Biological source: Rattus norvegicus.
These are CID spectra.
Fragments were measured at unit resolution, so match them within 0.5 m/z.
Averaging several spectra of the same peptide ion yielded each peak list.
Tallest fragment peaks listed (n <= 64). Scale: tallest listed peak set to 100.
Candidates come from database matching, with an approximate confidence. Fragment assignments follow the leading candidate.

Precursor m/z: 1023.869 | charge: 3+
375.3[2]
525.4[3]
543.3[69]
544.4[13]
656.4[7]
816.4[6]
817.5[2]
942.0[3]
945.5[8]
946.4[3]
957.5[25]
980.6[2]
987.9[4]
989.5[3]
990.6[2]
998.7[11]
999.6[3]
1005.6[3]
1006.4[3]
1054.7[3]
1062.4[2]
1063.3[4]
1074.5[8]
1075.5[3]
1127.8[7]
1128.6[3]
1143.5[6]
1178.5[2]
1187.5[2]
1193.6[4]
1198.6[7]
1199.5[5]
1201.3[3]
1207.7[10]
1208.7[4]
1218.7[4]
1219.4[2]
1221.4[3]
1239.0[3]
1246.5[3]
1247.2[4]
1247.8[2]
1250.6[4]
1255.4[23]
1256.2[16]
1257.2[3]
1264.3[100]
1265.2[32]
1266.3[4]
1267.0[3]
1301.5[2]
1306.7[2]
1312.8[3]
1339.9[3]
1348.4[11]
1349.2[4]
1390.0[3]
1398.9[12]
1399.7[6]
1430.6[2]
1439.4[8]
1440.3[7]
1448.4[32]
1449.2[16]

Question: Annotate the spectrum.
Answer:
ion	m/z
y3	375.3
y5	543.3
y6	656.4
y7	816.4
y8	945.5
y9	1074.5
y10	1187.5
y26^3+	957.5
b12	1193.6
b13	1306.7
b18^2+	942.0
b19^2+	998.7
b22^2+	1207.7
b23^2+	1264.3
b24^2+	1312.8
b25^2+	1348.4
b26^2+	1398.9
b27^2+	1448.4
b23-18^2+	1255.4
b27-18^2+	1439.4
y5 iso1	544.4
y7 iso1	817.5
y8 iso1	946.4
y9 iso1	1075.5

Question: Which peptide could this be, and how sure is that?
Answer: LSLELGGKNPAIIFEDANLEEC[Carbamidomethyl]IPATVR 0.99

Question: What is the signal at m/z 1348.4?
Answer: m/z 1348.4 is b25^2+: the first 25 residues (LSLELGGKNPAIIFEDANLEECIPA), charge 2+.

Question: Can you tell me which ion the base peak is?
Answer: At m/z 1264.3: b23^2+, corresponding to the first 23 residues (LSLELGGKNPAIIFEDANLEECI), charge 2+.

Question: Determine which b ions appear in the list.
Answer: b12, b13, b18, b19, b22, b23, b24, b25, b26 and b27.

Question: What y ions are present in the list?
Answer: y3, y5, y6, y7, y8, y9, y10 and y26.